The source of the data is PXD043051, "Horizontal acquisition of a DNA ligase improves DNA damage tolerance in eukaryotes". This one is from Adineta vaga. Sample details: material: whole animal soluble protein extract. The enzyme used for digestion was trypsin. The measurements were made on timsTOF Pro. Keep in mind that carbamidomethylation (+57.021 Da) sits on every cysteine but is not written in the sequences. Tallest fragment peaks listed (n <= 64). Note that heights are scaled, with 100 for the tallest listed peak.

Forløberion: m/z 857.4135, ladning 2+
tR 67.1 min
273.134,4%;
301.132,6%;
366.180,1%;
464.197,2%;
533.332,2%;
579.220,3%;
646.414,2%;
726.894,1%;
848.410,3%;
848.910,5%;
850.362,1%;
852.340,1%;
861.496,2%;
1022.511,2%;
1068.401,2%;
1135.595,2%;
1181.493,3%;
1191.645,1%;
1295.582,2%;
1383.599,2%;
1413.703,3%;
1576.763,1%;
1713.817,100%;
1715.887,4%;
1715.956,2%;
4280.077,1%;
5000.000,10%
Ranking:
1. HYYDLCSEILSSVK (prob. 0.99)
Formula: C76H116N18O25S; Calculated monoisotopic mass: 1712.8080 Da; Precursor error: +2.6 ppm; Share of listed intensity explained: 84%; Backbone bonds with an ion: 8 of 13; Neutral mass: 1712.812 Da; Order not fixed by the main ion series: S7-E8, L10-K14
Fragment assignments:
mz,ion
1713.82,prec
301.13,b2
848.91,prec-NH3²⁺
273.13,a2
579.22,b4
1413.70,y12
1181.49,b9
848.41,prec-H2O²⁺
533.33,y5
464.20,b3
1022.51,y9
1068.40,b8
1135.60,y10
646.41,y6
852.34,b6
1576.76,y13